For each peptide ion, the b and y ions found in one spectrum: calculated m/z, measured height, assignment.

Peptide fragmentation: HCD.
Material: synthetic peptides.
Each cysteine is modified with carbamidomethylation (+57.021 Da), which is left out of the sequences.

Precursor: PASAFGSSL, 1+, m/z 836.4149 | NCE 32
  132.102 <2> [y1]
  169.097 <33> [b2]
  219.134 <10> [y2]
  256.129 <71> [b3]
  306.166 <3> [y3]
  327.166 <100> [b4]
  474.235 <33> [b5]
  510.256 <26> [y5]
  531.256 <7> [b6]
  581.293 <5> [y6]
  618.288 <11> [b7]
  668.325 <5> [y7]
  705.320 <9> [b8]

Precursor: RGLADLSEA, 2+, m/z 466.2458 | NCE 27
  219.098 <17> [y2]
  257.143 <2> [b5^2]
  306.130 <12> [y3]
  313.685 <4> [b6^2]
  327.214 <4> [b3]
  357.201 <12> [b7^2]
  398.251 <13> [b4]
  419.214 <1> [y4]
  421.722 <3> [b8^2]
  513.278 <100> [b5]
  626.362 <93> [b6]
  713.394 <91> [b7]
  842.437 <38> [b8]

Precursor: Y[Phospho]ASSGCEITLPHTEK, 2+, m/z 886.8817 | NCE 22
  147.113 <2> [y1]
  315.074 <4> [b2]
  377.203 <6> [y3]
  402.106 <4> [b3]
  489.138 <2> [b4]
  514.262 <2> [y4]
  611.315 <100> [y5]
  642.816 <2> [y11^2]
  686.332 <14> [y12^2]
  706.190 <7> [b6]
  724.399 <20> [y6]
  729.848 <34> [y13^2]
  765.367 <3> [y14^2]
  825.446 <33> [y7]
  835.233 <8> [b7]
  938.531 <11> [y8]
  948.317 <23> [b8]
  1049.365 <13> [b9]
  1067.573 <10> [y9]
  1162.449 <36> [b10]
  1227.604 <6> [y10]
  1284.625 <9> [y11]
  1371.657 <4> [y12]
  1396.560 <4> [b12]
  1626.651 <3> [b14]

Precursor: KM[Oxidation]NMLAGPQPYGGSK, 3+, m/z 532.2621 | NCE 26
  147.113 <1> [y1]
  261.114 <4> [b4^2]
  304.656 <16> [y6^2]
  317.656 <4> [b5^2]
  348.188 <7> [y4]
  353.175 <4> [b6^2]
  381.685 <5> [b7^2]
  417.211 <17> [y8^2]
  430.212 <1> [b8^2]
  445.722 <7> [y9^2]
  494.241 <1> [b9^2]
  511.251 <7> [y5]
  521.221 <11> [b4]
  608.304 <100> [y6]
  634.305 <12> [b5]
  705.342 <24> [b6]
  736.362 <4> [y7]
  762.364 <44> [b7]
  833.415 <8> [y8]
  890.437 <12> [y9]
  961.474 <1> [y10]
  987.475 <5> [b9]

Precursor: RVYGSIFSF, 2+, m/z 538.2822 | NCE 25
  166.086 <48> [y1]
  253.118 <90> [y2]
  256.177 <2> [b2]
  338.692 <2> [b6^2]
  400.187 <12> [y3]
  412.227 <11> [b7^2]
  419.240 <2> [b3]
  455.743 <16> [b8^2]
  476.262 <1> [b4]
  563.294 <10> [b5]
  676.378 <84> [b6]
  823.446 <100> [b7]
  910.478 <40> [b8]

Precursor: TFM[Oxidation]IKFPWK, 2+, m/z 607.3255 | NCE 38
  147.113 <62> [y1]
  249.123 <34> [b2]
  333.192 <35> [y2]
  396.159 <25> [b3]
  430.245 <100> [y3]
  483.267 <10> [y7^2]
  577.313 <59> [y4]
  705.408 <21> [y5]
  784.406 <11> [b6]
  818.492 <24> [y6]
  965.528 <6> [y7]

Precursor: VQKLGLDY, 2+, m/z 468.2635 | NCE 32
  182.081 <56> [y1]
  228.134 <28> [b2]
  297.108 <45> [y2]
  469.313 <12> [b4]
  580.298 <11> [y5]
  708.393 <100> [y6]
  754.446 <11> [b7]
  836.451 <38> [y7]

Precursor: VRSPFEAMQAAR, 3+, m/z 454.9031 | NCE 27
  175.119 <16> [y1]
  220.634 <4> [b4^2]
  223.130 <4> [y4^2]
  246.156 <11> [y2]
  256.177 <4> [b2]
  288.650 <11> [y5^2]
  294.169 <3> [b5^2]
  317.193 <43> [y3]
  343.209 <6> [b3]
  358.690 <13> [b6^2]
  394.208 <16> [b7^2]
  440.262 <2> [b4]
  445.252 <100> [y4]
  459.729 <2> [b8^2]
  576.292 <60> [y5]
  587.330 <39> [b5]
  647.329 <44> [y6]
  716.373 <55> [b6]
  776.372 <13> [y7]
  787.410 <70> [b7]
  918.450 <10> [b8]

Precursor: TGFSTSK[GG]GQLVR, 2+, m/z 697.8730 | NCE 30
  159.076 <18> [b2]
  175.119 <35> [y1]
  274.187 <19> [y2]
  306.145 <32> [b3]
  387.271 <22> [y3]
  393.177 <13> [b4]
  407.748 <4> [y6^2]
  451.264 <14> [y7^2]
  494.225 <2> [b5]
  501.788 <13> [y8^2]
  515.330 <10> [y4]
  545.304 <33> [y9^2]
  572.352 <100> [y5]
  618.838 <36> [y10^2]
  647.349 <16> [y11^2]
  814.489 <46> [y6]
  823.394 <9> [b7]
  880.416 <3> [b8]
  901.521 <93> [y7]
  1002.569 <76> [y8]
  1008.474 <5> [b9]
  1089.601 <99> [y9]
  1121.559 <4> [b10]
  1220.627 <5> [b11]
  1236.670 <7> [y10]
  1293.691 <2> [y11]

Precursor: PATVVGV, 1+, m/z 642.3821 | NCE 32
  118.086 <2> [y1]
  169.097 <24> [b2]
  175.108 <4> [y2]
  270.145 <73> [b3]
  274.176 <11> [y3]
  369.213 <100> [b4]
  373.245 <2> [y4]
  468.282 <32> [b5]
  474.292 <1> [y5]
  525.303 <8> [b6]

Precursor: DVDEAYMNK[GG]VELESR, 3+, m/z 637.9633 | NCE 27
  175.119 <5> [y1]
  215.103 <48> [b2]
  262.151 <31> [y2]
  330.130 <20> [b3]
  391.194 <25> [y3]
  459.172 <10> [b4]
  487.767 <10> [y7^2]
  504.278 <42> [y4]
  530.209 <11> [b5]
  544.788 <19> [y8^2]
  590.751 <3> [b9^2]
  610.309 <25> [y9^2]
  633.320 <100> [y5]
  691.840 <49> [y10^2]
  693.273 <7> [b6]
  727.359 <36> [y11^2]
  732.389 <64> [y6]
  791.880 <17> [y12^2]
  824.313 <2> [b7]
  849.394 <80> [y13^2]
  938.356 <3> [b8]
  974.527 <18> [y7]
  1088.569 <38> [y8]
  1180.494 <5> [b9]
  1219.610 <26> [y9]
  1382.673 <7> [y10]
  1453.710 <2> [y11]

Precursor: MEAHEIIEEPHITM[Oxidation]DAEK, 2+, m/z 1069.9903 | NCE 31
  147.113 <3> [y1]
  261.090 <6> [b2]
  347.193 <9> [y3]
  462.219 <8> [y4]
  469.186 <42> [b4]
  598.229 <100> [b5]
  609.255 <9> [y5]
  658.801 <6> [b11^2]
  710.303 <24> [y6]
  711.313 <68> [b6]
  715.343 <6> [b12^2]
  823.387 <12> [y7]
  824.397 <23> [b7]
  953.440 <18> [b8]
  960.445 <5> [y8]
  1057.498 <41> [y9]
  1082.482 <33> [b9]
  1186.541 <9> [y10]
  1315.583 <14> [y11]
  1316.594 <10> [b11]
  1428.667 <25> [y12]
  1429.678 <17> [b12]
  1541.752 <11> [y13]
  1670.794 <9> [y14]

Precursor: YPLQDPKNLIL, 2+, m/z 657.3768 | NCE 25
  132.102 <5> [y1]
  245.186 <17> [y2]
  261.123 <15> [b2]
  374.207 <12> [b3]
  421.724 <2> [b7^2]
  470.777 <1> [y8^2]
  478.745 <4> [b8^2]
  502.266 <13> [b4]
  535.287 <56> [b9^2]
  575.845 <24> [y10^2]
  591.830 <100> [b10^2]
  617.293 <57> [b5]
  697.461 <33> [y6]
  812.488 <10> [y7]
  842.441 <15> [b7]
  940.546 <12> [y8]
  956.484 <6> [b8]
  1053.630 <13> [y9]
  1069.568 <30> [b9]
  1150.683 <3> [y10]
  1182.652 <5> [b10]